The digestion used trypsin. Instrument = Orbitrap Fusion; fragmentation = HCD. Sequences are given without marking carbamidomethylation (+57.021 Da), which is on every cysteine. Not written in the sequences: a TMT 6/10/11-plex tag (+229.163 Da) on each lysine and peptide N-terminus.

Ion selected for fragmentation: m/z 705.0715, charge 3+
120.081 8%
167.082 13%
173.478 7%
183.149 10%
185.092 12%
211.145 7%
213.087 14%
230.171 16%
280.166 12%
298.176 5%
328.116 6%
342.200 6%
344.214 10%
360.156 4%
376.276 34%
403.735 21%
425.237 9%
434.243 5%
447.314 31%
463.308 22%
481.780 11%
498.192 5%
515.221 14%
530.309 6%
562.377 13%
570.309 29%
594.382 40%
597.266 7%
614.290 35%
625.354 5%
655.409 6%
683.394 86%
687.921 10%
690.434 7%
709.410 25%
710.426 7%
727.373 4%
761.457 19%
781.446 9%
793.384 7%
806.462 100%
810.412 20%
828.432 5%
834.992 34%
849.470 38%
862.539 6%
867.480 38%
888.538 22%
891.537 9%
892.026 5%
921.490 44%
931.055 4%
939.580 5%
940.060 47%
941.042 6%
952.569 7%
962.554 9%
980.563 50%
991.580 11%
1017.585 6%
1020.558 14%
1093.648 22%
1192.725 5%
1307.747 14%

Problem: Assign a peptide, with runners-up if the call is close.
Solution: NPELPSLLVDPDFAK
Match probability: 99%
Next best: none

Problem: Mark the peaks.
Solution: y5 (806.462); b4 (683.394); b7 (980.563); y6 (921.490); y3 (594.382); b6-H2O (849.470); b6 (867.480); y1 (376.276); y2 (447.314); b3 (570.309); y4 (709.410); b8 (1093.648); y5^2 (403.735); tag ion (230.171); y7 (1020.558); b10 (1307.747); DP internal (213.087); PS-H2O internal (167.082); PS internal (185.092); LPS-H2O internal (280.166); b1 (344.214); LP-CO internal (183.149); LVDP internal (425.237); b7-H2O (962.554); immonium F (120.081); a7 (952.569); LP internal (211.145); DPD internal (328.116); PSLLVD internal (625.354); b9 (1192.725); LPS internal (298.176); PDF internal (360.156)

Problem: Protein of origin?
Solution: 6-phosphogluconate dehydrogenase, decarboxylating (CHLRE_12g526800v5, A8J5F7), residues 464 to 478; number of other genes with the same peptide: 1.

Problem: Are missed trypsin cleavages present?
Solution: No.

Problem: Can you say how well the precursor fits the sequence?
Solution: Computed m/z 705.0697, giving +2.6 ppm error.